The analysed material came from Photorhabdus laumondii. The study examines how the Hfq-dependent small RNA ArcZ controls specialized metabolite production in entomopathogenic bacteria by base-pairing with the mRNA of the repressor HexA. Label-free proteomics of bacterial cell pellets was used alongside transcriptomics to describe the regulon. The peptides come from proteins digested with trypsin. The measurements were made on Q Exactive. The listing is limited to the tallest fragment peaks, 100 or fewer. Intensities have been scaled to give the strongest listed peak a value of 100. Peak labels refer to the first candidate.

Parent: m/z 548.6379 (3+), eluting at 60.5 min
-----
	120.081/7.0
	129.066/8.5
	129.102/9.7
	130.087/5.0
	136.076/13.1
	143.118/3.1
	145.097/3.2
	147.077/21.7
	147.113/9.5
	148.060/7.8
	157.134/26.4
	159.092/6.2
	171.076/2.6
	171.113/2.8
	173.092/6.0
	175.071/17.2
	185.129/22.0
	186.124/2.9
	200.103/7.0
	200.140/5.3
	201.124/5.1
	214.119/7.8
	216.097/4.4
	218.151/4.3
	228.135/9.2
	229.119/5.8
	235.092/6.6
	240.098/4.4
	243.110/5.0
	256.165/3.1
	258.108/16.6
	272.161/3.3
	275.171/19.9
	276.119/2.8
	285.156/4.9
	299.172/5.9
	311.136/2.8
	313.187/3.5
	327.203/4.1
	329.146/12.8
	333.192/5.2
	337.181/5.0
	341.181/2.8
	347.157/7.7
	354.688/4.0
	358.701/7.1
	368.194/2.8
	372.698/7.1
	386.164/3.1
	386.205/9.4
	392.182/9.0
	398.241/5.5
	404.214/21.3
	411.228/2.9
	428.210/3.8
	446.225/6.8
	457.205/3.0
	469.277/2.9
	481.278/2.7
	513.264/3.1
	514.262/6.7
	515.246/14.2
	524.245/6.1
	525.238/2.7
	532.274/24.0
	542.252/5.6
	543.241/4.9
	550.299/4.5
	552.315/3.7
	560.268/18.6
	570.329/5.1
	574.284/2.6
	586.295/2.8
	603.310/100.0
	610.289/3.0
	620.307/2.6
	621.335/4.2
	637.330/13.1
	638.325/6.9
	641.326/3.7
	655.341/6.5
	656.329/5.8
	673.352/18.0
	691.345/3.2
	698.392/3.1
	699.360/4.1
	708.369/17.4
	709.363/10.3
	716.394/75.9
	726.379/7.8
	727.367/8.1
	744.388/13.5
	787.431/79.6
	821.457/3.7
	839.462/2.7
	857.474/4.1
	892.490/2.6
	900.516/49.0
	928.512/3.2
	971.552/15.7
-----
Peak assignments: 147.11 = y1 +K, 218.15 = y2 +A, 275.17 = y3 +G, 404.21 = y4 +E, 532.27 = y5 +Q, 603.31 = y6 +A, 716.39 = y7 +L, 358.70 = y7(2+), 787.43 = y8 +A, 900.52 = y9 +L, 971.55 = y10 +A, 175.07 = b2 +SS, 276.12 = b3 +T, 347.16 = b4 +A, 446.23 = b5 +V, 560.27 = b6 +N, 673.35 = b7 +L, 744.39 = b8 +A, 857.47 = b9 +L, 928.51 = b10 +A, 129.10 = y1-18, 130.09 = y1-17, 200.14 = y2-18, 201.12 = y2-17, 386.21 = y4-18, 514.26 = y5-18, 515.25 = y5-17, 258.11 = b3-18, 329.15 = b4-18, 428.21 = b5-18, 542.25 = b6-18, 543.24 = b6-17, 655.34 = b7-18, 656.33 = b7-17, 726.38 = b8-18, 727.37 = b8-17, 839.46 = b9-18, 147.08 = a2, 129.07 = internal GA, 143.12 = internal AV-28, 145.10 = internal TA-28, 157.13 = internal LA-28, 171.11 = internal AV, 173.09 = internal TA, 185.13 = internal LA, 186.12 = internal VN-28, 200.10 = internal AQ, 214.12 = internal VN, 228.14 = internal NL, 256.17 = internal ALA, 272.16 = internal TAV, 285.16 = internal AVN, 299.17 = internal NLA, 313.19 = internal LAQ, 327.20 = internal VNL, 386.16 = internal AQEG, 398.24 = internal AVNL
Potential peptides: {"SSTAVNLALALAQEGAK": "almost certain, 99%"}
Mods: none
Elemental formula: C70H122N20O25
Error: +1.7 ppm
Bond coverage: 15 of 16
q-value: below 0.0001
Protein: Iron-sulfur cluster carrier protein (apbC, A0A6L9JHI3)
Residues the ladder does not order: none